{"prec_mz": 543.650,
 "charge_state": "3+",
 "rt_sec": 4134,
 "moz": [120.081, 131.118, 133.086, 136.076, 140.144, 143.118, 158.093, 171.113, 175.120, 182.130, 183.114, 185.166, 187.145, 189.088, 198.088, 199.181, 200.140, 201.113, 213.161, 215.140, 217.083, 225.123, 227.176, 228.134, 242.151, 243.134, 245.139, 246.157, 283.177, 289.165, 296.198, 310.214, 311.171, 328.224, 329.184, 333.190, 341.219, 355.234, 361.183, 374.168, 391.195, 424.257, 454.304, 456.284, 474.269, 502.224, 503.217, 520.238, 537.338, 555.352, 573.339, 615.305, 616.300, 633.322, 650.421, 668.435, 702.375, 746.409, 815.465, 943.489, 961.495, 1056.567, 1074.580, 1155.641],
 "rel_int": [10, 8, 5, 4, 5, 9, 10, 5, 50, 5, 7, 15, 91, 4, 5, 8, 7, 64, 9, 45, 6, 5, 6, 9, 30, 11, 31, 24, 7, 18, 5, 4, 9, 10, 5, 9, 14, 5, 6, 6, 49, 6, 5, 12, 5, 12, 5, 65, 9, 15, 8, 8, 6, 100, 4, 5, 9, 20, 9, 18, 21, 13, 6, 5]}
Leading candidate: TLLQVLGGTILESER, probability 99%
Elemental formula: C71H125N19O24
Theoretical neutral mass: 1627.9145 Da
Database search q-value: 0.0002
Species: Homo sapiens
Observed mass: 1627.928 Da
Stretches of unproven order: T1-L2, G7-T9, S13-E14
Ion assignments: 143.12 is LG-CO internal, 158.09 is y1-NH3, 171.11 is LG internal, 175.12 is y1, 187.15 is a2, 189.09 is ES-CO internal, 199.18 is LL-CO internal, 200.14 is QV-CO internal, 215.14 is b2, 217.08 is ES internal, 225.12 is LE-H2O internal, 227.18 is LL internal, 228.13 is QV internal, 242.15 is LQ internal, 243.13 is LE internal, 310.21 is b3-H2O, 328.22 is b3, 329.18 is LGGT internal, 341.22 is LQV internal, 355.23 is LLQ internal, 374.17 is y3-NH3, 391.20 is y3, 454.30 is LLQV internal, 456.28 is b4, 502.22 is y4-H2O, 520.24 is y4, 537.34 is b5-H2O, 555.35 is b5, 616.30 is y5-NH3, 633.32 is y5, 650.42 is b6-H2O, 668.44 is b6, 746.41 is y6, 943.49 is y9-H2O, 961.50 is y9, 1056.57 is y10-H2O, 1074.58 is y10, 1155.64 is y11-H2O
Likely co-fragmented peptide: VIEASDVVLEVLDAR/3 at m/z 543.30, with 213.16 is b2, 246.16 is y2, 361.18 is y3, 474.27 is y4, 573.34 is y5, 615.31 is b6, 702.38 is y6, 815.47 is y7

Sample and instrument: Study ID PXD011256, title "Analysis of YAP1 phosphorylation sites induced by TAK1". The sample was taken from Homo sapiens. Conditions of this sample: strain: HEK293T; material: cells; genotype: Flag-YAP with HA-TAK1 kinase-dead overexpression; extract: anti-Flag immunoprecipitate (YAP). Digestion enzyme: trypsin. Measured on LTQ Orbitrap Elite (HCD).